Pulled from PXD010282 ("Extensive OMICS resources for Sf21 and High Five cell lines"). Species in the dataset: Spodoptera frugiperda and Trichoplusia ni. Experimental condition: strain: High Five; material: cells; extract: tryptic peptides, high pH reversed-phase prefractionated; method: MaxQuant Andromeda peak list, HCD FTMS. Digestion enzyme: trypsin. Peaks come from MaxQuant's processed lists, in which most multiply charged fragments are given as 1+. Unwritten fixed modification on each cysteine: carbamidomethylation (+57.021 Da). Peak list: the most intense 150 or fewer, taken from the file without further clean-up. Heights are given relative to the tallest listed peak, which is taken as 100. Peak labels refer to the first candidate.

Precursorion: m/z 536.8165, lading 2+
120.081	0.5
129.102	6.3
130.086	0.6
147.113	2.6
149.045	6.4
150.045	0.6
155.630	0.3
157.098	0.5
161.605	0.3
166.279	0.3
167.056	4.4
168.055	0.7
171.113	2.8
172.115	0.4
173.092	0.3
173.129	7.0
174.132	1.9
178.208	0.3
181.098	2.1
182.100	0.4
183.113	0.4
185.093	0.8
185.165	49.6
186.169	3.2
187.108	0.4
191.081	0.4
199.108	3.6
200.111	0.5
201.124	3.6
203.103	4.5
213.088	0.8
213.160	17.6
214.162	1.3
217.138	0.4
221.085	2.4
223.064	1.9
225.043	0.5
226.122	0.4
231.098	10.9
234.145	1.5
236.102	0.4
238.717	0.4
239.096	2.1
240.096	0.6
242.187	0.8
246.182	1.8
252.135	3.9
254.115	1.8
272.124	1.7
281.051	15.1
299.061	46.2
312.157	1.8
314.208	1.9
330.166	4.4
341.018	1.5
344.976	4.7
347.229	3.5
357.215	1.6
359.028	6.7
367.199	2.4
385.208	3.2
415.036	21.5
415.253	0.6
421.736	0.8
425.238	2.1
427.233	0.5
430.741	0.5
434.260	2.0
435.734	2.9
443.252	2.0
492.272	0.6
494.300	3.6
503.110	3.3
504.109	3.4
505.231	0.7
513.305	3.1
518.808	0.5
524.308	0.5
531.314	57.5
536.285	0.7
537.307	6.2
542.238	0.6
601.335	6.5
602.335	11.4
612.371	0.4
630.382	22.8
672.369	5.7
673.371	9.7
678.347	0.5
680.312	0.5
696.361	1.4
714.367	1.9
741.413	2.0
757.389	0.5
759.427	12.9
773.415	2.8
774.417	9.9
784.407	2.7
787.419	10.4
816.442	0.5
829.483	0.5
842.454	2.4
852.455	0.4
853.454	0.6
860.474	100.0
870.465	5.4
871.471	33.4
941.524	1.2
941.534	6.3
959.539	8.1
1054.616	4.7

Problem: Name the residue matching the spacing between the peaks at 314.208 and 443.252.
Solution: The residue matching the gap of 129.044 is glutamate (E), residue mass 129.043.

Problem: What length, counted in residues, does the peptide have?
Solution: A total of 10 residues.

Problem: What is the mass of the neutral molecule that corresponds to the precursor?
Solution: 1071.618 Da [(m/z − 1.00728) × 2].

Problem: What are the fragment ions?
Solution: [(147.113, "y1"), (347.229, "y3"), (434.260, "y4"), (531.314, "y5"), (630.382, "y6"), (759.427, "y7"), (860.474, "y8"), (430.741, "y8(2+)"), (959.539, "y9"), (213.160, "b2"), (314.208, "b3"), (443.252, "b4"), (129.102, "y1-18"), (130.086, "y1-17"), (242.187, "y2-18"), (513.305, "y5-18"), (612.371, "y6-18"), (741.413, "y7-18"), (421.736, "y8-18(2+)"), (941.534, "y9-18"), (425.238, "b4-18"), (524.308, "b5-18"), (185.165, "a2"), (415.253, "a4"), (157.098, "internal PS-28"), (173.129, "internal VT-28"), (183.113, "internal VT-18"), (185.093, "internal PS"), (201.124, "internal VT"), (203.103, "internal TE-28"), (213.088, "internal TE-18"), (231.098, "internal TE"), (254.115, "internal PSS-18"), (272.124, "internal PSS"), (312.157, "internal VTE-18"), (330.166, "internal VTE"), (385.208, "internal PSSL"), (174.132, "internal VT-28+i"), (186.169, "a2+i"), (214.162, "b2+i")]

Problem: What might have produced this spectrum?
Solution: LVTEVPSSLK
How sure: 0.99

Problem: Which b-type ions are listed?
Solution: b2, b3 and b4.

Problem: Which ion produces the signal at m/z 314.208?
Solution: Assignment for m/z 314.208: b3, i.e. the first 3 residues (LVT), charge 1+.